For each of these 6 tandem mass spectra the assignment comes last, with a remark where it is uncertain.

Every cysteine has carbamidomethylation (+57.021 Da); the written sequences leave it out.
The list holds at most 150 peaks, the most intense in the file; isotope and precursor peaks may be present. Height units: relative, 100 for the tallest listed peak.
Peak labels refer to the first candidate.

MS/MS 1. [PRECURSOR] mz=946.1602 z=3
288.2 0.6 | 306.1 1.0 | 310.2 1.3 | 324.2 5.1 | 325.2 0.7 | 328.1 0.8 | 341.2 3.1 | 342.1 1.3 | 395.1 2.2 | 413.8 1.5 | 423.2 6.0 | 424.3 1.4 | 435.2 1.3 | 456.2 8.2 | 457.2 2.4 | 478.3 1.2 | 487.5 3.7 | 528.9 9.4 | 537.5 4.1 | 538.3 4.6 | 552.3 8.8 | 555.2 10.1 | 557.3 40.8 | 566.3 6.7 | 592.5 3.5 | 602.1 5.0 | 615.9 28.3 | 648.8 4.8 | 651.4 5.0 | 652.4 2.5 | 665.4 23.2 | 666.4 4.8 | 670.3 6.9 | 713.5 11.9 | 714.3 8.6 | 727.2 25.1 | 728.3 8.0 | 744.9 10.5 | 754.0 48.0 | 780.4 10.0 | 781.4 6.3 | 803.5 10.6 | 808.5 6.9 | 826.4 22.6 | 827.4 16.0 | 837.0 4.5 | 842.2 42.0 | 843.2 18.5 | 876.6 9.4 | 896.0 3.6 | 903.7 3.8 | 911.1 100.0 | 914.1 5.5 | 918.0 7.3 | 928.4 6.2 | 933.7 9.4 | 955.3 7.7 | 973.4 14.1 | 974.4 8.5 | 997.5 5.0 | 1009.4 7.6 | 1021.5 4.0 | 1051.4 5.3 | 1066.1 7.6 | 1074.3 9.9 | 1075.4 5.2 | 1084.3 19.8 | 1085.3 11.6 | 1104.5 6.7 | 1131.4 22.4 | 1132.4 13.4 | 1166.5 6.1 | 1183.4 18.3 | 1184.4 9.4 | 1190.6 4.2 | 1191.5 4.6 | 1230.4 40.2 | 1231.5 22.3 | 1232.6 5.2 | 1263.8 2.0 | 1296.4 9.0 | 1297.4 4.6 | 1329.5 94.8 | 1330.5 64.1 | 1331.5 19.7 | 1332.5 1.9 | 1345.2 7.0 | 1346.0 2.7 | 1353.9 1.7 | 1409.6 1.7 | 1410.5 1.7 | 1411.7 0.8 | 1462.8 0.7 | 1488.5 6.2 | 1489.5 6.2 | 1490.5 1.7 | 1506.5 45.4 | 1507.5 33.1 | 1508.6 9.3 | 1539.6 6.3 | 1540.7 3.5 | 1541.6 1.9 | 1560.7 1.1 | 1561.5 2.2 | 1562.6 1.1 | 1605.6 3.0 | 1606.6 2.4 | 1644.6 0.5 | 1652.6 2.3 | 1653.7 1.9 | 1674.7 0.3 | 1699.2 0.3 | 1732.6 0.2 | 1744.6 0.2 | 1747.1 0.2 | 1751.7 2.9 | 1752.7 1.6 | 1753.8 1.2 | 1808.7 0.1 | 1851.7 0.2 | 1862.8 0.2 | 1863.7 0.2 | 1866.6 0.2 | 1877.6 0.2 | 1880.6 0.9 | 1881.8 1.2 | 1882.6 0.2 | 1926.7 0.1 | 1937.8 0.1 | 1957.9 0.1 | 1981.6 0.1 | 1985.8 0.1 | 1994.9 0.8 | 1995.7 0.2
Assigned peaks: no assignments
Shortlist: no reliable match
Measured neutral mass: 2835.459 Da

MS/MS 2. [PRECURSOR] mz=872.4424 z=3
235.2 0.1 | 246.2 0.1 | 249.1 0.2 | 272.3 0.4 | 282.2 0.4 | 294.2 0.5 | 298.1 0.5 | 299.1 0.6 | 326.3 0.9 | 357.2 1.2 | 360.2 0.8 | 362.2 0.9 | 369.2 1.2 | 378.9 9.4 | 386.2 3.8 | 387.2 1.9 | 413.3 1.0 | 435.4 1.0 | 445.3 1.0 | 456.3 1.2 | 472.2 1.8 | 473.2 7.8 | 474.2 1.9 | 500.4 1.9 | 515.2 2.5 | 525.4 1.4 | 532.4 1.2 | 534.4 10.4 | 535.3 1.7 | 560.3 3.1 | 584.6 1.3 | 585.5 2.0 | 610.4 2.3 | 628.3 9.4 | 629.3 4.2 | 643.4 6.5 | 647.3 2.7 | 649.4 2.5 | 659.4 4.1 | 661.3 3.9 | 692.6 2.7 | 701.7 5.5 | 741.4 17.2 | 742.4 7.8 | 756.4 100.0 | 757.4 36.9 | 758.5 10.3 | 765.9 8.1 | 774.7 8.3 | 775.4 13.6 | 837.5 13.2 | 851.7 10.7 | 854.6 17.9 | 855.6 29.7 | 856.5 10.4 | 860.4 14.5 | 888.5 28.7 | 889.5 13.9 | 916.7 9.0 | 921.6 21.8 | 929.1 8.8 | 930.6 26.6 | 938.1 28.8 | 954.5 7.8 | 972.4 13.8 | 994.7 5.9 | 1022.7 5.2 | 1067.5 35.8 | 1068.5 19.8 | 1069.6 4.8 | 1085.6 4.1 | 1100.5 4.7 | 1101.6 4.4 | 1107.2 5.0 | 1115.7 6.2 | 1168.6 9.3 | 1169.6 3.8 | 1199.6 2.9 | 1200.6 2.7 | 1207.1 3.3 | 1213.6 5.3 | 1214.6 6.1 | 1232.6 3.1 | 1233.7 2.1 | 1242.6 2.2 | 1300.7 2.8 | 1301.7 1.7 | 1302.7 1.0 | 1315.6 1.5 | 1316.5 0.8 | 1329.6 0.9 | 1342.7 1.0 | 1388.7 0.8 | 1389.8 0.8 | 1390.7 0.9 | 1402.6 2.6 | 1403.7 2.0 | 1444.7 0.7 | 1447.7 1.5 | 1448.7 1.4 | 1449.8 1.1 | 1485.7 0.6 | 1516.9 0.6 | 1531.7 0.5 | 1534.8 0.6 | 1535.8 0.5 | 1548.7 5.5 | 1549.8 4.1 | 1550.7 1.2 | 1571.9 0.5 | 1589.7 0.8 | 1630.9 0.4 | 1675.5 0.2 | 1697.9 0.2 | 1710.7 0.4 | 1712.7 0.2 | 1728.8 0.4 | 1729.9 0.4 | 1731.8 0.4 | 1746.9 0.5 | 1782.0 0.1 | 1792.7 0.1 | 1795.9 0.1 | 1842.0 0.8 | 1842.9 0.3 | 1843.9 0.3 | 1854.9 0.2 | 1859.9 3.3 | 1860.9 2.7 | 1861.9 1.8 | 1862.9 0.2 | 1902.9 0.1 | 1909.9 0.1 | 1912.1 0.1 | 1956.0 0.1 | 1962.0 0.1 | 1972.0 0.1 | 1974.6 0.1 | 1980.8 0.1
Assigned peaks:
  386.2 y3+
  473.2 y4+
  659.4 y5+
  756.4 y6+
  378.9 y6++
  1067.5 y9+
  534.4 y9++
  1168.6 y10+
  1402.6 y12+
  938.1 y16++
  994.7 y17++
  628.3 b6+
  741.4 b7+
  888.5 b8+
  1100.5 b10+
  1213.6 b11+
  1300.7 b12+
  1548.7 b14+
  774.7 b14++
  1859.9 b17+
  930.6 b17++
  1115.7 b20++
  649.4 y11-H2O++
  855.6 y15-H2O++
  929.1 y16-H2O++
  1242.6 y22-H2O++
  610.4 b6-H2O+
  765.9 b14-H2O++
  921.6 b17-H2O++
  860.4 a8+
  474.2 y4+ isotope
  629.3 b6+ isotope
  742.4 b7+ isotope
  757.4 y6+ isotope
  889.5 b8+ isotope
  1068.5 y9+ isotope
  1169.6 y10+ isotope
  1301.7 b12+ isotope
  1403.7 y12+ isotope
  1549.8 b14+ isotope
  1860.9 b17+ isotope
Shortlist: {"IKDN[+0.9840]GVLFPDISM[+15.9949]TPTIPWSPNR": "95%"}
Calculated monoisotopic mass: 2614.3101 Da; Mass error: -1.8 ppm; Taxon: Homo sapiens; Measured neutral mass: 2614.305 Da

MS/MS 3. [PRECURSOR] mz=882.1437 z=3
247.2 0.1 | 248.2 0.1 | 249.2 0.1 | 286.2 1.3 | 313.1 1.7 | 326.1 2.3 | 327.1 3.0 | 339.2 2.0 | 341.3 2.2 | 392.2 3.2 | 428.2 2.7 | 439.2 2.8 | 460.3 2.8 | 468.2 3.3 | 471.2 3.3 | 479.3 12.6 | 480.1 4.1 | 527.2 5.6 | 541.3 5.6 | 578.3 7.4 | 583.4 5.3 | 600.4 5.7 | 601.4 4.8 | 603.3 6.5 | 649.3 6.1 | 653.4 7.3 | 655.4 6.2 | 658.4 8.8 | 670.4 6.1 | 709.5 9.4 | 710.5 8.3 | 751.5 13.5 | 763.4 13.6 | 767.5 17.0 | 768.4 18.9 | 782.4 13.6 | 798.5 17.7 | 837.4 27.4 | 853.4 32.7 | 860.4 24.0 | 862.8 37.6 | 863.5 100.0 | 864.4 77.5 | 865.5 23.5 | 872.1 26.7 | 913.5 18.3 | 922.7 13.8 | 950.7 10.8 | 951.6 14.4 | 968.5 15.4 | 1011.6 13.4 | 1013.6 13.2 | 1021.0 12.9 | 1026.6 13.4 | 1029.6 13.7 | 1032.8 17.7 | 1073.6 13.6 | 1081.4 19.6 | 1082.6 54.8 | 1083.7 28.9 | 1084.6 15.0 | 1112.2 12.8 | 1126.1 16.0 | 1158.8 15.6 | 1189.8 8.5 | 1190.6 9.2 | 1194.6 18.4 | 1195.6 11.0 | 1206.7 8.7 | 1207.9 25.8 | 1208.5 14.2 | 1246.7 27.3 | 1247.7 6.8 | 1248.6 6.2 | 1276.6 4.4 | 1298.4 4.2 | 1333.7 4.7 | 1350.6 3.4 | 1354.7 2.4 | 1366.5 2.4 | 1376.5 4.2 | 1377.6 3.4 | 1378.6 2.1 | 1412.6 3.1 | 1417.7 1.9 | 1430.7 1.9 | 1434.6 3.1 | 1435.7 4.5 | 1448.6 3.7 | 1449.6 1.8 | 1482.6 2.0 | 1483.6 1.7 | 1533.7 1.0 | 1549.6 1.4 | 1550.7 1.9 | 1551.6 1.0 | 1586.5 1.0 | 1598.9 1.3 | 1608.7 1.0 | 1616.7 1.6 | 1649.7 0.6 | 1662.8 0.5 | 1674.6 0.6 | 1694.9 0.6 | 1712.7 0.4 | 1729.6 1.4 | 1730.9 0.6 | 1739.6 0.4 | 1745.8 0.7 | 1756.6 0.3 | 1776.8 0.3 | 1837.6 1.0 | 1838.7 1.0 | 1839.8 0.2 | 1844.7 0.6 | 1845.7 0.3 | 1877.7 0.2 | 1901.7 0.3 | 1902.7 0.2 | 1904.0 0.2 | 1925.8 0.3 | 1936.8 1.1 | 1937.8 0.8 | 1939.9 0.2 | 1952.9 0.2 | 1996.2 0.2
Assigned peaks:
  327.1 b3+
  428.2 b4+
  798.5 b7+
  968.5 b9+
  1081.4 b10+
  1194.6 b11+
  655.4 b12++
  951.6 b17++
  1082.6 b19++
  1126.1 b20++
  1246.7 b22++
  1011.6 y9-NH3+
  1073.6 b19-H2O++
  782.4 y13++ or y7-H2O+
  1195.6 b11+ isotope
Shortlist: {"NIVTEQLVALIDCFLDGYVSQLK[+6.0201]": "70%", "other": "30%"}
Measured neutral mass: 2643.409 Da

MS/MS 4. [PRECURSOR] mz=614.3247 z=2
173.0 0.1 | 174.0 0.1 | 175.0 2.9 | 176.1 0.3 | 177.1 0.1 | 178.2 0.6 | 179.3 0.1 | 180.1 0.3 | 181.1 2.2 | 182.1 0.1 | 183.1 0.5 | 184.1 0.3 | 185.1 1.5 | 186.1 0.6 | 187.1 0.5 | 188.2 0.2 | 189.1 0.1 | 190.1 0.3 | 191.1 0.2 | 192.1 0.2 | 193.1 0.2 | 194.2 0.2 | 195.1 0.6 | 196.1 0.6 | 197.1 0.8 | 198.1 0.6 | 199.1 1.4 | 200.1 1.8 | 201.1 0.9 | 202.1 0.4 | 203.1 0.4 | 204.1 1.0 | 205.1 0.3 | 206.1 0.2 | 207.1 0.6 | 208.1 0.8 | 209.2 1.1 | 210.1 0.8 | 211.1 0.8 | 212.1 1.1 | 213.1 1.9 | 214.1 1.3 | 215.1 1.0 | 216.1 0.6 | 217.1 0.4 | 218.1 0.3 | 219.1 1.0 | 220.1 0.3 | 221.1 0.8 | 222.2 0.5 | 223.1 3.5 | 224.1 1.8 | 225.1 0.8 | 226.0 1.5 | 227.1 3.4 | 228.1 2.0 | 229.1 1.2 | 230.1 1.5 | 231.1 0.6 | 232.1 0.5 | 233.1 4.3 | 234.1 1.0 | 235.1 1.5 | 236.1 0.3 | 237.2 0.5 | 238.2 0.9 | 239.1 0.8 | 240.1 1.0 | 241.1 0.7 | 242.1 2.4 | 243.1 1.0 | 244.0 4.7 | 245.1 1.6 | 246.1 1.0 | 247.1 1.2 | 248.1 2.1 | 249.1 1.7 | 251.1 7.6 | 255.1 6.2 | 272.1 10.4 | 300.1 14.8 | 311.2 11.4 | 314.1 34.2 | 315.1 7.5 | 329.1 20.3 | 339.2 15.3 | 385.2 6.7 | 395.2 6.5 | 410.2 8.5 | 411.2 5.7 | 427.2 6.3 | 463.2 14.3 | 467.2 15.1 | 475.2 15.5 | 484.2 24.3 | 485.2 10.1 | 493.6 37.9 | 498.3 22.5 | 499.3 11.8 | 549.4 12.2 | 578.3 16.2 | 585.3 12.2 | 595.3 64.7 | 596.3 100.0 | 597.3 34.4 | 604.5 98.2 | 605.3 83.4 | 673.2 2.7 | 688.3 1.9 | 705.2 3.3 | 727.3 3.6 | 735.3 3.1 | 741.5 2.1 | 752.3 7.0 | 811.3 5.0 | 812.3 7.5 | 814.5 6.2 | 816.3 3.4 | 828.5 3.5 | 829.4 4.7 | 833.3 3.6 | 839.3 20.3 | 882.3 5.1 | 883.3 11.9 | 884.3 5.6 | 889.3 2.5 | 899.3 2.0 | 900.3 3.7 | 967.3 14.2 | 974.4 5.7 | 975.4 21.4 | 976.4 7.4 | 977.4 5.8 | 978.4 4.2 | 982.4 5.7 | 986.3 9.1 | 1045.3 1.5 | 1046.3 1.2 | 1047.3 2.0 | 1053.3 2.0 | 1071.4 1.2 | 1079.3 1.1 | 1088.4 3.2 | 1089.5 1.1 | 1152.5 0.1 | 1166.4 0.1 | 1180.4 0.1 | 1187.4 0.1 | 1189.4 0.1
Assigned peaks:
  181.1 y1+
  395.2 y3+
  752.3 y6+
  839.3 y7+
  967.3 y8+
  484.2 y8++
  705.2 b6+
  833.3 b7+
  1047.3 b9+
  735.3 y6-NH3+
  475.2 y8-H2O++
  816.3 b7-NH3+
  233.1 a2+
Shortlist: {"LFQSNDQTLR[+6.0201]": "98%"}
Calculated monoisotopic mass: 1226.6351 Da; Mass error: -0.2 ppm; Taxon: Homo sapiens; Measured neutral mass: 1226.635 Da

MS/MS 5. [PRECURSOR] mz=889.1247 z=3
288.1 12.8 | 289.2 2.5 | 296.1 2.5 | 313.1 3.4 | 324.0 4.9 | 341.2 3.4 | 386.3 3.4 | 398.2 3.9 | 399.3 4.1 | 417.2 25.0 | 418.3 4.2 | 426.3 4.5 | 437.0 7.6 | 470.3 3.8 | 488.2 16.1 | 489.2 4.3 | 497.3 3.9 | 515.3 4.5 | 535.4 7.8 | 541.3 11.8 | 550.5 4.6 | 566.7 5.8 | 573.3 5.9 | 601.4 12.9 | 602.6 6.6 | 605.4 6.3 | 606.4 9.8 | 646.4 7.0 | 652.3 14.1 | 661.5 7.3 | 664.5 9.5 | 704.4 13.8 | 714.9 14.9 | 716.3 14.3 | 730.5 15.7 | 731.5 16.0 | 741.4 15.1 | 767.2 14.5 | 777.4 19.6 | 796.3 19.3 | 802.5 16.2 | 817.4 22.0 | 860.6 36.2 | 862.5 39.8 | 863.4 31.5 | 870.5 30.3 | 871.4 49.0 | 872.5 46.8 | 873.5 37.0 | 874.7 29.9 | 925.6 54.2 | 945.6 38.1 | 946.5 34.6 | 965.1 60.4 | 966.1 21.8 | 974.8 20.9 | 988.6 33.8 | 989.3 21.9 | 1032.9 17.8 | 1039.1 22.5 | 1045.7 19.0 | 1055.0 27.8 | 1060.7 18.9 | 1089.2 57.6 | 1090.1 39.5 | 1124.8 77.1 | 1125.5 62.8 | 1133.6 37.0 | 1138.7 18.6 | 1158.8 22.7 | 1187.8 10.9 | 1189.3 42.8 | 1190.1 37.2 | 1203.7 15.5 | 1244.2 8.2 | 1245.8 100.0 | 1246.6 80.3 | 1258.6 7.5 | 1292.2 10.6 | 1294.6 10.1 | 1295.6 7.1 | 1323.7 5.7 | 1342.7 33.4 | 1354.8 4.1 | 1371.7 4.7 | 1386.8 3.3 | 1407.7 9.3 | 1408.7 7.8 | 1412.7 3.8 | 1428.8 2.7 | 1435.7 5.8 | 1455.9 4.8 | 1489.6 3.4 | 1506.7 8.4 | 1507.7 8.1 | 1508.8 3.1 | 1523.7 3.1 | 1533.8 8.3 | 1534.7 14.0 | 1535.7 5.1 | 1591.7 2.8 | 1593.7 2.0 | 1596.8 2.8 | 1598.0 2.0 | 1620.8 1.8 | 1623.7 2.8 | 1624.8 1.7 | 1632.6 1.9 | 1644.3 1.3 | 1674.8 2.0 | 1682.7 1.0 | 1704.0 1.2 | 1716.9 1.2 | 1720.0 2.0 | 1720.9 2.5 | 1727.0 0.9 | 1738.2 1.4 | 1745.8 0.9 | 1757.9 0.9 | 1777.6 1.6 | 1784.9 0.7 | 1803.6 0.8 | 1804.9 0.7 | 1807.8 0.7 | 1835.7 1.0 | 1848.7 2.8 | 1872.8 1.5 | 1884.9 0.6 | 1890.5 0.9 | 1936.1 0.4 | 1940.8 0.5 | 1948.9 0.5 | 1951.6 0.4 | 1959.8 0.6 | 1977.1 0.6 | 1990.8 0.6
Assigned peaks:
  288.1 y2+
  417.2 y3+
  488.2 y4+
  601.4 y5+
  730.5 y6+
  817.4 y7+
  1045.7 y9+
  652.3 b5+
  661.5 b11++
  1533.8 b13+
  1620.8 b14+
  1720.0 b15+
  860.6 b15++
  1032.9 b18++
  1124.8 b20++
  1189.3 b21++
  1245.8 b22++
  399.3 y3-H2O+
  470.3 y4-H2O+
  1055.0 y19-H2O++
  418.3 y3+ isotope
  489.2 y4+ isotope
  602.6 y5+ isotope
  1720.9 b15+ isotope
Shortlist: {"YSCQLNQVQSLIVSVESQ[+0.9840]LAEIR": "85%", "other": "15%"}
Calculated monoisotopic mass: 2664.3429 Da; Mass error: +3.5 ppm; Measured neutral mass: 2664.352 Da

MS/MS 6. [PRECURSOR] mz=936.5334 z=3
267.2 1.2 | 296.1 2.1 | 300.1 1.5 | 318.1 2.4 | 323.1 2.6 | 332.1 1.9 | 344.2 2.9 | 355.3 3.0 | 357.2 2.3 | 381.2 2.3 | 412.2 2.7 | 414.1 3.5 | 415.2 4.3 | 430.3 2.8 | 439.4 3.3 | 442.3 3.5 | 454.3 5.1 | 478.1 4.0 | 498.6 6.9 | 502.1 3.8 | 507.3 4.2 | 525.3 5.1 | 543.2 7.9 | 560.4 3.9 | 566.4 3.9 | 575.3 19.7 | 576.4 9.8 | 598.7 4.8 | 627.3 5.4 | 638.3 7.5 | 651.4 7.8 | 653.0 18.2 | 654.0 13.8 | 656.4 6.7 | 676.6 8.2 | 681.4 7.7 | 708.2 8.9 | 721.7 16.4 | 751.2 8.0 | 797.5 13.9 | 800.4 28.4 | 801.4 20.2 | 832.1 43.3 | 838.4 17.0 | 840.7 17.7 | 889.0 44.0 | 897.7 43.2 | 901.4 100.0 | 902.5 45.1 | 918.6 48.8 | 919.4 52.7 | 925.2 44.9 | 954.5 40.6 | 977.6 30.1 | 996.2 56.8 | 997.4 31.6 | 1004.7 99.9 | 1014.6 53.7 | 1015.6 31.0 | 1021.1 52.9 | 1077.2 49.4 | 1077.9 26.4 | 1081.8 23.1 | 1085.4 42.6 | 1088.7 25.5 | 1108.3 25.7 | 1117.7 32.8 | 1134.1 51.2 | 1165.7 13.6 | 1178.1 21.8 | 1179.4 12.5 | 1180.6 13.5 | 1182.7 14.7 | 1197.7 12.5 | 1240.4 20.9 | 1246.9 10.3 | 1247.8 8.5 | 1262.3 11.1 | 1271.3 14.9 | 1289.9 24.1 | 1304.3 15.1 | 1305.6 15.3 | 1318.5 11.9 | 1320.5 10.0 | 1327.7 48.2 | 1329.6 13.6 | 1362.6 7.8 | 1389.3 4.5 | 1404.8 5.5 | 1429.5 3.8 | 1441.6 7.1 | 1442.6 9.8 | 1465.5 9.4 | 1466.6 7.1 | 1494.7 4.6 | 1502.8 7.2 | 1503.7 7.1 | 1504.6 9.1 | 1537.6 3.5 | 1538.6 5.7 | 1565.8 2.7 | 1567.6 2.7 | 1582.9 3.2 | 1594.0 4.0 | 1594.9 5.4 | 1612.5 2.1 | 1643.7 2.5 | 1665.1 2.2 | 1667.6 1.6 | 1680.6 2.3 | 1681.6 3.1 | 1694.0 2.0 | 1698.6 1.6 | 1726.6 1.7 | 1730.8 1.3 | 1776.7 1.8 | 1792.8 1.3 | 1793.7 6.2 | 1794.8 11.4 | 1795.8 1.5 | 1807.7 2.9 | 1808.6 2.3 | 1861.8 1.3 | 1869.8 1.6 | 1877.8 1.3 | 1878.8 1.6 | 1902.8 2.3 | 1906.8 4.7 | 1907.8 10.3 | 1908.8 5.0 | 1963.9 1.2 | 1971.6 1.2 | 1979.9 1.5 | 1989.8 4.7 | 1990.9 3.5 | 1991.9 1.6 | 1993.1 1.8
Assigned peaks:
  381.2 y3+
  478.1 y4+
  575.3 y5+
  800.4 y7+
  901.4 y8+
  1014.6 y9+
  919.4 y16++
  627.3 b6+
  1085.4 b10+
  676.6 b12++
  1465.5 b13+
  797.5 b14++
  1680.6 b15+
  840.7 b15++
  1793.7 b16+
  897.7 b16++
  1906.8 b17+
  1004.7 b18++
  1165.7 b21++
  1327.7 b24++
  1197.7 y11-NH3+
  708.2 b7-H2O+
  832.1 b15-H2O++
  576.4 y5+ isotope
  902.5 y8+ isotope
  1015.6 y9+ isotope
  1466.6 b13+ isotope
Shortlist: {"VLVDSLVEDDR[+10.0083]TLQSLLTPQPPLLK[+8.0142]": "99%"}
Calculated monoisotopic mass: 2806.5811 Da; Mass error: -1.0 ppm; Taxon: Homo sapiens; Measured neutral mass: 2806.578 Da

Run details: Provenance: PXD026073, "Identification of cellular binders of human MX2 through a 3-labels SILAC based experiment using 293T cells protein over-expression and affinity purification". Taxonomy: Homo sapiens. The study searches for cellular proteins that bind the interferon-induced antiviral protein MX2 in human 293T cells. Tagged MX2, MX1, the MX2 R11-13A mutant, GFP or GFP fused to the MX2 amino-terminal domain, or empty vector were over-expressed in cells labelled by 3-plex SILAC, affinity purified, pooled and compared by binding protein ratios. The protease used was trypsin. Recorded on LTQ Orbitrap Velos. Fragment m/z values are accurate only to about 0.5.